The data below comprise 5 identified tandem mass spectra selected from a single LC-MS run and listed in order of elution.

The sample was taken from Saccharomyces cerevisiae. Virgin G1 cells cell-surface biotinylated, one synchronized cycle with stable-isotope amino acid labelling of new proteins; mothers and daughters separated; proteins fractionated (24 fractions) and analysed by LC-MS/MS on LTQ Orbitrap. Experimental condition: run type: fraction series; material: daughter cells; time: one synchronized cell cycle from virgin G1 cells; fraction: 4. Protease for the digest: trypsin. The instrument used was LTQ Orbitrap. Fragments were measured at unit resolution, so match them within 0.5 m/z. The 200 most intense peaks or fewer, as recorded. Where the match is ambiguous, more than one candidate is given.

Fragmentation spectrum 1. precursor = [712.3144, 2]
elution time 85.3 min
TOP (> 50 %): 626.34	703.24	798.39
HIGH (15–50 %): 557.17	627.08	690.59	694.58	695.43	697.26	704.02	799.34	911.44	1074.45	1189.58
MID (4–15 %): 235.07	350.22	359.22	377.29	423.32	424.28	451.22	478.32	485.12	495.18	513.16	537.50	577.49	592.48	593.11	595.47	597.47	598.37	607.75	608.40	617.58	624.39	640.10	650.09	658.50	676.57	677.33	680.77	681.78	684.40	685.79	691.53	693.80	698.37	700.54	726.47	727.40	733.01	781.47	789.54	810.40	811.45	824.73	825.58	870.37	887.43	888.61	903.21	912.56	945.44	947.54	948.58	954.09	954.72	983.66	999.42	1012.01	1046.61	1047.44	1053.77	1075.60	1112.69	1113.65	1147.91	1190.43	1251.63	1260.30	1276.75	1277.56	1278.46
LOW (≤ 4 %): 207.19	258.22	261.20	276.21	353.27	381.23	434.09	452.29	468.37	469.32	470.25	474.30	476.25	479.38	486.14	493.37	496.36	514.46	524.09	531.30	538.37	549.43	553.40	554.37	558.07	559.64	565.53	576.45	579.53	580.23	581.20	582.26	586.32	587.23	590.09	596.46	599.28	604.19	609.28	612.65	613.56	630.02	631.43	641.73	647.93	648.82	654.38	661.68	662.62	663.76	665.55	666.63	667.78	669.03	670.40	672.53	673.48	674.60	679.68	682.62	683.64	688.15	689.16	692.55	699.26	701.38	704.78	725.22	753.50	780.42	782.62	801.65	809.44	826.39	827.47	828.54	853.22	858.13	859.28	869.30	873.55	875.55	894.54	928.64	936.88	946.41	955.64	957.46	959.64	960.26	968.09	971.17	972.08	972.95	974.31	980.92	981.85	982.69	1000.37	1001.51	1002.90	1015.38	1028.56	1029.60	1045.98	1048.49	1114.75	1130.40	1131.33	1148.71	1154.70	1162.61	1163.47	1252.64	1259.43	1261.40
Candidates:
1. SFDYITC(cam)NFEK 99%
Chemical formula: C64H90N14O21S; Monoisotopic mass: 1422.6126 Da; Precursor mass error: +1.2 ppm; Source protein: Ferulic acid decarboxylase 1 (FDC1, Q03034); Location: 473-483; Protein's organism: Saccharomyces cerevisiae
Assignments:
a2: 207.19
b2: 235.07
y2-H2O: 258.22
y2: 276.21
b3: 350.22
y3: 423.32
b4-H2O: 495.18
b4-H2O iso1: 496.36
b4: 513.16
y4 or y8++: 537.50
a5: 598.37
b5-H2O: 608.40
b5-H2O iso1: 609.28
b5: 626.34
y5: 697.26
y5 iso1: 698.37
parent-H2O++: 703.24
y6-H2O: 780.42
y6: 798.39
y6 iso1: 799.34
b7: 887.43
y7: 911.44
y7 iso1: 912.56
b8: 1001.51
y8: 1074.45
y8 iso1: 1075.60
y9: 1189.58
y9 iso1: 1190.43
b10: 1277.56
b10 iso1: 1278.46

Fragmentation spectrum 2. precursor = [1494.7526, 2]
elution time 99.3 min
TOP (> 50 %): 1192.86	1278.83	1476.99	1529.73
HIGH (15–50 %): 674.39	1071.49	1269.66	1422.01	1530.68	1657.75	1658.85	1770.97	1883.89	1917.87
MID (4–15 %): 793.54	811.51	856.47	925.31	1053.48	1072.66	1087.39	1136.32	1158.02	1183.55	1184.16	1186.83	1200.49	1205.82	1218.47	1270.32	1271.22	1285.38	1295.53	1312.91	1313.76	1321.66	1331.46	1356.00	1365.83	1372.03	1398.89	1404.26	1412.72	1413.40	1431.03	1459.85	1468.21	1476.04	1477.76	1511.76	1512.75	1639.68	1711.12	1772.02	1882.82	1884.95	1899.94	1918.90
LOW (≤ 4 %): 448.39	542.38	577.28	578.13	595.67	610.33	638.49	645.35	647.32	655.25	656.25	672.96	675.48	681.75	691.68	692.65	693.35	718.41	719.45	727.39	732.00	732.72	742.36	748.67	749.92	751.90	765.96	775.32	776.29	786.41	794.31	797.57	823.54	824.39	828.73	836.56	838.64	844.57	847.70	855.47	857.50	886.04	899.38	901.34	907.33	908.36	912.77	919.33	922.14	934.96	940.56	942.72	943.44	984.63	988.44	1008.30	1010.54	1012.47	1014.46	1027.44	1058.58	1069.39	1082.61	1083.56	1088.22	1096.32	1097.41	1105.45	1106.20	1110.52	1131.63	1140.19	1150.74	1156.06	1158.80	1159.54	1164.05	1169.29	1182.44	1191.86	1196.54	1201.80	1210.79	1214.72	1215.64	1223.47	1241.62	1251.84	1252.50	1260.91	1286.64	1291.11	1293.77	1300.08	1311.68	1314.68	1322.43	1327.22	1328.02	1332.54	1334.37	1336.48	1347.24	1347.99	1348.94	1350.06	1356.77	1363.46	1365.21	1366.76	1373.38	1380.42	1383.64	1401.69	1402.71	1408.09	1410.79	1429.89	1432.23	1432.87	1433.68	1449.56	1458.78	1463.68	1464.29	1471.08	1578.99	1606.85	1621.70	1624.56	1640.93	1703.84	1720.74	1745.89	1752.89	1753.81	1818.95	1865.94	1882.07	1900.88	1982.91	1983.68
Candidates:
1. FVADGDIGSGSVIIKPFVDMEHPETSIK 99%
Chemical formula: C134H210N32O43S; Monoisotopic mass: 2987.4950 Da; Precursor mass error: -1.5 ppm; Source protein: Proliferating cell nuclear antigen (POL30, P15873); Location: 169-196; Protein's organism: Saccharomyces cerevisiae
Assignments:
y6: 674.39
y6 iso1: 675.48
b7: 718.41
b7 iso1: 719.45
y7: 811.51
b10-H2O: 901.34
b11-H2O: 988.44
y9-H2O: 1053.48
y9: 1071.49
y9 iso1: 1072.66
b12-H2O: 1087.39
b12-H2O iso1: 1088.22
b12: 1105.45
y22-H2O++: 1183.55
y22++: 1192.86
b13-H2O: 1200.49
b13: 1218.47
y24-H2O++: 1269.66
y24++: 1278.83
b14-H2O: 1313.76
b14-H2O iso1: 1314.68
b14: 1331.46
b14 iso1: 1332.54
b27++: 1422.01
b15: 1459.85
y13-H2O: 1511.76
y13: 1529.73
y13 iso1: 1530.68
y14: 1657.75
y14 iso1: 1658.85
y15-H2O: 1752.89
y15: 1770.97
y15 iso1: 1772.02
y16-H2O: 1865.94
y16: 1883.89
y16 iso1: 1884.95
b19-H2O: 1899.94
b19: 1917.87
b19 iso1: 1918.90

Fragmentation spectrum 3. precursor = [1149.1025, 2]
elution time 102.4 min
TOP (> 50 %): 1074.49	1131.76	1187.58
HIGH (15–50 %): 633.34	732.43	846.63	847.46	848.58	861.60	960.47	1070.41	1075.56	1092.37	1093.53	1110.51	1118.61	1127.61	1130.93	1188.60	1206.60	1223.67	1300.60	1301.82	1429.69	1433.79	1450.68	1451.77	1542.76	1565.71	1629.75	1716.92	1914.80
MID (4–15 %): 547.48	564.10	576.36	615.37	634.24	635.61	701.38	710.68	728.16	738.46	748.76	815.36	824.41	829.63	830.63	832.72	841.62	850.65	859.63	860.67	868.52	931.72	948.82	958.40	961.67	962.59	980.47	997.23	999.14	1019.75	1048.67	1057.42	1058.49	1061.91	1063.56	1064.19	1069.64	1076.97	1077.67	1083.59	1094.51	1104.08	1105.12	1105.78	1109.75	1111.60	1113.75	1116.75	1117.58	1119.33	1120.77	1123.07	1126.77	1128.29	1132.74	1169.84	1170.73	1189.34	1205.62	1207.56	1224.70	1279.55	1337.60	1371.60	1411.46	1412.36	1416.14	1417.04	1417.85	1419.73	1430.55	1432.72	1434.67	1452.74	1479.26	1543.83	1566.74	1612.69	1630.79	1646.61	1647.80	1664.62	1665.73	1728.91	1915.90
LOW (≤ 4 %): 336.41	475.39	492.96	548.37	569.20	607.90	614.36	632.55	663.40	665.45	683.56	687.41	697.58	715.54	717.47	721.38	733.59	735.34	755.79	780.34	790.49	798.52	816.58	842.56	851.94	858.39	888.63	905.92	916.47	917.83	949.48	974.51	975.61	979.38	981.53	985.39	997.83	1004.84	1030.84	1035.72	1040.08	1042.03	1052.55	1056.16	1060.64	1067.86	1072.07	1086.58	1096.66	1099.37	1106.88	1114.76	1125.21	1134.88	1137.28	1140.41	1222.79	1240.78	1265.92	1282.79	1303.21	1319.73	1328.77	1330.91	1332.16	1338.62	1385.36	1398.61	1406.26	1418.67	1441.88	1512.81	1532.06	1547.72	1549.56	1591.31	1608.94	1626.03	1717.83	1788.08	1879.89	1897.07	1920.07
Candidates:
1. NGPNPTSSLEIINIDVGTNTLK 99%
Chemical formula: C98H165N27O36; Monoisotopic mass: 2296.1911 Da; Precursor mass error: -0.3 ppm; Source protein: U3 small nucleolar RNA-associated protein 8 (UTP8, P53276); Location: 388-409; Protein's organism: Saccharomyces cerevisiae
Assignments:
b6-NH3: 564.10
y5: 576.36
y6-H2O: 615.37
y6: 633.34
y6 iso1: 634.24
y7: 732.43
y7 iso1: 733.59
y8: 847.46
y8 iso1: 848.58
y9: 960.47
b10-H2O: 979.38
b10-NH3: 980.47
b10-NH3 iso1: 981.53
y10-NH3: 1057.42
y10-NH3 iso1: 1058.49
y20++: 1063.56
y10: 1074.49
y10 iso1: 1075.56
y21++ or b11-H2O: 1092.37
b11: 1110.51
b11 iso1: 1111.60
y11: 1187.58
y11 iso1: 1188.60
b12-H2O: 1205.62
b12-NH3: 1206.60
b12-NH3 iso1: 1207.56
b12: 1223.67
b12 iso1: 1224.70
y12: 1300.60
b13: 1337.60
b13 iso1: 1338.62
y13: 1429.69
y13 iso1: 1430.55
b14-H2O: 1432.72
b14-NH3: 1433.79
b14-NH3 iso1: 1434.67
b14: 1450.68
b14 iso1: 1451.77
y14: 1542.76
y14 iso1: 1543.83
b15-H2O: 1547.72
b15: 1565.71
b15 iso1: 1566.74
y15: 1629.75
y15 iso1: 1630.79
b16-NH3: 1647.80
b16: 1664.62
b16 iso1: 1665.73
y16: 1716.92
y16 iso1: 1717.83
y18: 1914.80
y18 iso1: 1915.90

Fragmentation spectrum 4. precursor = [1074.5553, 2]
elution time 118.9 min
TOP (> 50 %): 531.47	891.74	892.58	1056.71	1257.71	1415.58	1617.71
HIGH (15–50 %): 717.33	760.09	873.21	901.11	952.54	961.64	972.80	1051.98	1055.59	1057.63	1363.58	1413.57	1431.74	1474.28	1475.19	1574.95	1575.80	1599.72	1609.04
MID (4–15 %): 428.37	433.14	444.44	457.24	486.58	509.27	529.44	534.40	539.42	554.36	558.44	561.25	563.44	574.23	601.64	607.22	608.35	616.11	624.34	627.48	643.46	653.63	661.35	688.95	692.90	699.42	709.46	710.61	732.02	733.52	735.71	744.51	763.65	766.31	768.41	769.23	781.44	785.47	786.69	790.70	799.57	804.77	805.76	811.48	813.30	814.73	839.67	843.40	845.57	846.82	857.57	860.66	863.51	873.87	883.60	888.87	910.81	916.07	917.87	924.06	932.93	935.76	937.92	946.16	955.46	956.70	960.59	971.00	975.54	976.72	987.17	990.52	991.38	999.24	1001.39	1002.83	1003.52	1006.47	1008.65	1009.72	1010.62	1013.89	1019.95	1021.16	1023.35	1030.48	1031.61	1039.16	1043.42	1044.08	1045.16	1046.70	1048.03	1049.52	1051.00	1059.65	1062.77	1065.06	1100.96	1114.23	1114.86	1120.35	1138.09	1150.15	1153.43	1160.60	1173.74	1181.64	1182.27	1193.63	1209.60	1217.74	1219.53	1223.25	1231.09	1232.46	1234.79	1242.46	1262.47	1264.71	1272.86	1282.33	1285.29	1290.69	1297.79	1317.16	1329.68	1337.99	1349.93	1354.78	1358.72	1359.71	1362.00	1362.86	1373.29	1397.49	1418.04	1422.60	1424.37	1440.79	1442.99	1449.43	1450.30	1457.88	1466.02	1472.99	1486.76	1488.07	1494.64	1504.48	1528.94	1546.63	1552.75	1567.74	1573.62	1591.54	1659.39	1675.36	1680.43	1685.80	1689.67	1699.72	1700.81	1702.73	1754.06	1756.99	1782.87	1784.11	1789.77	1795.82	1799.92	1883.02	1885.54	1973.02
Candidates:
1. LIFDIMGTPNESLWPSVTK 99%
Chemical formula: C99H154N22O29S; Monoisotopic mass: 2147.0973 Da; Precursor mass error: -0.6 ppm; Source protein: Cyclin-dependent protein kinase PHO85 (PHO85, P17157); Location: 220-238; Protein's organism: Saccharomyces cerevisiae
Assignments:
y5: 531.47
y6-H2O or y13-H2O++: 699.42
y6: 717.33
b6: 733.52
a8: 863.51
b8: 891.74
y17-H2O++: 952.54
y17++: 961.64
y9: 1046.70
y10: 1160.60
y11: 1257.71
y12: 1358.72
y12 iso1: 1359.71
b13-H2O: 1413.57
y13: 1415.58
b13: 1431.74
y14: 1546.63
b14-H2O: 1599.72
b14: 1617.71
b17-H2O: 1883.02

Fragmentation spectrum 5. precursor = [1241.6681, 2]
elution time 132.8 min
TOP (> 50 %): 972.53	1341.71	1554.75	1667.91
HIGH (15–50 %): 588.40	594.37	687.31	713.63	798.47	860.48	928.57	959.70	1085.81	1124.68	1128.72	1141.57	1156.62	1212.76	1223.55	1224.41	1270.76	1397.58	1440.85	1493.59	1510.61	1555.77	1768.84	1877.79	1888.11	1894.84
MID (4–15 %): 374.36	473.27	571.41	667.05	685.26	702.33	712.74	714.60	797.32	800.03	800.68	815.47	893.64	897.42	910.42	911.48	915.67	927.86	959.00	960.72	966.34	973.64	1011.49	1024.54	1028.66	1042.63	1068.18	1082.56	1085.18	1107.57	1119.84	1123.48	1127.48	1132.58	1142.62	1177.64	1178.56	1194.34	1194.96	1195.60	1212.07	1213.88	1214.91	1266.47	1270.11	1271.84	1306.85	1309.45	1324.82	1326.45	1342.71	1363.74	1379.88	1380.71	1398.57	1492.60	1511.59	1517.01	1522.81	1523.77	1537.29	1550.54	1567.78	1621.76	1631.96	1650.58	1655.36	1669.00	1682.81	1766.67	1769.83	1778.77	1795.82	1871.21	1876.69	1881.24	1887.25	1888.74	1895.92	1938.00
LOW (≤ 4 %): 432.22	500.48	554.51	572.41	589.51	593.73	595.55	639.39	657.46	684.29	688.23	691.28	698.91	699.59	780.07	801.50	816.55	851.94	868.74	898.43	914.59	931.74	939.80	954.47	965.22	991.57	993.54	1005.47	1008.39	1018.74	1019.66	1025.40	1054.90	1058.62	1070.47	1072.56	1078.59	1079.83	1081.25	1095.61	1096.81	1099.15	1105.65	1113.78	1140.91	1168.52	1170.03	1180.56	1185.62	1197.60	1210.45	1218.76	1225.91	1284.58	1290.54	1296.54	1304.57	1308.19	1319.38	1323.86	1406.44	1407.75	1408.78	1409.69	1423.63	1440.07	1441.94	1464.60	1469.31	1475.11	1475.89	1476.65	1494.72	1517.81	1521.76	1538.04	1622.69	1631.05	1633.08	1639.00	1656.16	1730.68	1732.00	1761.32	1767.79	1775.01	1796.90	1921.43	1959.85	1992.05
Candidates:
1. ILSC(cam)AGNVINVANAIGDIVDVLNK 99%
Chemical formula: C107H184N30O35S; Monoisotopic mass: 2481.3261 Da; Precursor mass error: -1.8 ppm; Source protein: Heterogeneous nuclear rnp K-like protein 2 (HEK2, P38199); Location: 90-113; Protein's organism: Saccharomyces cerevisiae
Assignments:
y3: 374.36
y4: 473.27
y5: 588.40
y5 iso1: 589.51
y6: 687.31
b8-H2O: 797.32
b8-NH3: 798.47
y7: 800.68
y7 iso1: 801.50
b8: 815.47
b8 iso1: 816.55
b9-H2O: 910.42
b9-NH3: 911.48
y8: 915.67
b9: 928.57
y9: 972.53
y9 iso1: 973.64
b10-H2O: 1024.54
b10: 1042.63
y21++: 1085.18
y10: 1085.81
b11-H2O: 1123.48
b11-NH3: 1124.68
y22++: 1128.72
b11: 1141.57
b11 iso1: 1142.62
y11: 1156.62
b12-NH3: 1195.60
b12: 1212.76
b12 iso1: 1213.88
y12: 1270.76
y12 iso1: 1271.84
b13: 1326.45
y13: 1341.71
y13 iso1: 1342.71
b14-NH3: 1380.71
b14: 1397.58
b14 iso1: 1398.57
y14: 1440.85
y14 iso1: 1441.94
b15: 1510.61
b15 iso1: 1511.59
y15: 1554.75
y15 iso1: 1555.77
b16: 1567.78
y16: 1667.91
y16 iso1: 1669.00
b17: 1682.81
b18-NH3: 1778.77
b18: 1795.82
b18 iso1: 1796.90
b19: 1894.84
b19 iso1: 1895.92
y19: 1938.00